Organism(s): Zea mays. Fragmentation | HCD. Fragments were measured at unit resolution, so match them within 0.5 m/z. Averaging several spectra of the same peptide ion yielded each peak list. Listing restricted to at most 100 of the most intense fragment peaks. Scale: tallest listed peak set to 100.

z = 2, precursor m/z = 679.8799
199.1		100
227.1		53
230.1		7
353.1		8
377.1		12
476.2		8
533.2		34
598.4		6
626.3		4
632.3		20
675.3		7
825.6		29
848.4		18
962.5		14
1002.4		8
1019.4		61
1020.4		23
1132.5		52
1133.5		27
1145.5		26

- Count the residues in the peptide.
  13 residues in total.

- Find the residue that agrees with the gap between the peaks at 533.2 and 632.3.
  Here the gap is 99.1, a match for valine (V) with its residue mass of 99.1.

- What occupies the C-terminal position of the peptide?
  Lysine, symbol K.

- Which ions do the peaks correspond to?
  377.1 y3, 476.2 y4, 533.2 y5, 632.3 y6, 848.4 y8, 962.5 y9, 1019.4 y10, 1132.5 y11, 227.1 b2, 598.4 b6, 230.1 y2-H2O, 1002.4 y10-NH3, 199.1 a2, 1020.4 y10 13C, 1133.5 y11 13C

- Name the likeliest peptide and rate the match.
  LIIGNSEVGVETK
Confidence: confident

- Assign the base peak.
  For m/z 199.1, the assignment is a2: the first 2 residues (LI), charge 1+, minus CO.

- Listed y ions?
  y3, y4, y5, y6, y8, y9, y10 and y11.